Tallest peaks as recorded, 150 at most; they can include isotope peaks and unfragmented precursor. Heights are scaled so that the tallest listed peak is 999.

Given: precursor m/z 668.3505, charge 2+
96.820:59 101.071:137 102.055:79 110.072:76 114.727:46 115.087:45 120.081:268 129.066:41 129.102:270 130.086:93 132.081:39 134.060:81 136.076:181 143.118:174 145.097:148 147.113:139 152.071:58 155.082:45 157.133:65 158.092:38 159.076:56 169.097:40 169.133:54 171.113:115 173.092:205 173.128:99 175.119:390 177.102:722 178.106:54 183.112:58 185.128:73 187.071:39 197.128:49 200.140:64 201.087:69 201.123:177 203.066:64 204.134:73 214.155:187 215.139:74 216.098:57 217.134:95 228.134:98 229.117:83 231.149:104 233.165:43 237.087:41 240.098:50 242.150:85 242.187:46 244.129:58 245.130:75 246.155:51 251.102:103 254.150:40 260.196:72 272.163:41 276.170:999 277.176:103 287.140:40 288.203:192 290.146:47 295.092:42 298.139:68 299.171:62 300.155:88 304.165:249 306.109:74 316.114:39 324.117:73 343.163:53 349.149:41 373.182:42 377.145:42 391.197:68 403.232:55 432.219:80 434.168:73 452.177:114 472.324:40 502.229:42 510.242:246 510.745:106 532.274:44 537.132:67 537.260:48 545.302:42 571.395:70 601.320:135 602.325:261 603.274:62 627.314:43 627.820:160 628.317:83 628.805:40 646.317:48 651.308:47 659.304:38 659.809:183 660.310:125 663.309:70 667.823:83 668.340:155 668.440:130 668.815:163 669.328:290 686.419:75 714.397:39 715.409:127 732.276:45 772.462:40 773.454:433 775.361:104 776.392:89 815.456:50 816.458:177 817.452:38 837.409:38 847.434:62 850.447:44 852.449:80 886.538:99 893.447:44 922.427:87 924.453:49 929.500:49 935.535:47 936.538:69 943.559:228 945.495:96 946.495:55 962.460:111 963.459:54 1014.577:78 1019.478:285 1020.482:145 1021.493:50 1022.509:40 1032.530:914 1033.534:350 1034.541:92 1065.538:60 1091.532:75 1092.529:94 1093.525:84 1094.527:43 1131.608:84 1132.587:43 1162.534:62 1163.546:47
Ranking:
1. [Carbamidomethyl]-FVSETLGLAADR	0.85
Mods: carbamidomethylation on the N-terminus | Molecular formula: C58H94N16O20 | Monoisotopic mass: 1334.6830 Da | Precursor error: +2.6 ppm | Intensity explained: 34% | Backbone bonds with an ion: 10 of 11 | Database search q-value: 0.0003 | Precursor neutral mass: 1334.686 Da
Assigned peaks: 102.055 immonium E, 120.081 immonium F, 158.092 y1-NH3, 175.119 y1, 177.102 a1, 178.106 a1 isotope, 242.150 int(GLA), 254.150 int(TLG-H2O), 272.163 int(TLG), 276.170 a2, 277.176 a2 isotope, 290.146 y2, 304.165 b2, 373.182 b3-H2O, 391.197 b3, 432.219 y4, 502.229 b4-H2O, 545.302 y5, 602.325 y6, 603.274 b5-H2O, 715.409 y7, 816.458 y8, 945.495 y9, 946.495 y9 isotope, 1032.530 y10, 1033.534 y10 isotope, 1034.541 y10 2nd isotope, 1131.608 y11

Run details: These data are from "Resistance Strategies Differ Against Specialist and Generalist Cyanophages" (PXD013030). Digestion of the proteins employed trypsin. These are HCD spectra acquired on Q Exactive.